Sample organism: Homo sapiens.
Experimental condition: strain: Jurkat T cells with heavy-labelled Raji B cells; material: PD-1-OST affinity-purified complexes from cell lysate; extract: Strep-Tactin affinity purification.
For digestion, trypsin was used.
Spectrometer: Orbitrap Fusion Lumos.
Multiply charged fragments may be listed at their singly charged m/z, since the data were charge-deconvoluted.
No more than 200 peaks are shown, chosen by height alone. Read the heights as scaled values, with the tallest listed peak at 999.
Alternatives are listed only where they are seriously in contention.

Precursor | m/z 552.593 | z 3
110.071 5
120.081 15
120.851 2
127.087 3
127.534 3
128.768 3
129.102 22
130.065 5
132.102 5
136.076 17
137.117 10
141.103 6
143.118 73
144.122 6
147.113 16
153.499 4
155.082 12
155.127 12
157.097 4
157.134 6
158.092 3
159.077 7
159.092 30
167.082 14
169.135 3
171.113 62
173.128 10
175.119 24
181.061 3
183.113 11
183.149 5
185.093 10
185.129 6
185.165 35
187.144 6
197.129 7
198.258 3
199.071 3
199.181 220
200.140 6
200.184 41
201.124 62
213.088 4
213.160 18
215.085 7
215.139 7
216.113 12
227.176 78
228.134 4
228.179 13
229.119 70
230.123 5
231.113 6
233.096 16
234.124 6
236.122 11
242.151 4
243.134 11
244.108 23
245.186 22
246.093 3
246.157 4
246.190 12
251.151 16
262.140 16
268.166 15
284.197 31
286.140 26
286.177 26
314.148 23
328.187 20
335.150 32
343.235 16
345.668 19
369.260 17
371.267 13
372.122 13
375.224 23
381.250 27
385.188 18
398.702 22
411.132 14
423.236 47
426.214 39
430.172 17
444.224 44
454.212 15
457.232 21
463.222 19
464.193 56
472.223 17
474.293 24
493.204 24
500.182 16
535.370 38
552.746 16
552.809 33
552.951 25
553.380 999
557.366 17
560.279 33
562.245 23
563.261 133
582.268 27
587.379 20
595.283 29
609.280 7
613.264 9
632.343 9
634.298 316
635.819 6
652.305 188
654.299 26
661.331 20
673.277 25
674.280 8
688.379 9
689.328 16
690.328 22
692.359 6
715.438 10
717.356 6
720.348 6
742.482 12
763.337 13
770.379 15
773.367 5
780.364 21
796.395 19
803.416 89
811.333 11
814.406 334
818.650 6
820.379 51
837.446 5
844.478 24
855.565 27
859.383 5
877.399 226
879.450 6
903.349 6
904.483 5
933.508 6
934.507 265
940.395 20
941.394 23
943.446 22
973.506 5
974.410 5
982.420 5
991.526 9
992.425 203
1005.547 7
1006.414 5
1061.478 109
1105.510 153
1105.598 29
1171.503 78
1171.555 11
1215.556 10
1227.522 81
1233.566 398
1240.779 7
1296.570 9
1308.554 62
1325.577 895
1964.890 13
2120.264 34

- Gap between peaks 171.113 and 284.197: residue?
  The observed gap, 113.084, agrees with the residue mass of leucine or isoleucine (L/I), 113.084.

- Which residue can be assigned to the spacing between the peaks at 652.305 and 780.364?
  That is a gap of 128.059, so it matches glutamine (Q) (residue mass 128.059).

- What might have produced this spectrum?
  [Carbamidomethyl]-IIPGFMC[Carbamidomethyl]QGGDFTR (85%)

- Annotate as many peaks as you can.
  imm F 120.081, a1 143.118, a1 isotope 144.122, y1-NH3 158.092, b1 171.113, y1 175.119, b2 284.197, b3 381.250, y3 423.236, y5 595.283, y6-H2O 634.298, y6 652.305, y7-NH3 763.337, y7 780.364, y8 940.395, y8 isotope 941.394

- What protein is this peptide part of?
  Peptidyl-prolyl cis-trans isomerase A-like 4F (PPIAL4F, P0DN26), residues 56 to 69; number of other genes with the same peptide: 5.

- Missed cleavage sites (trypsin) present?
  None.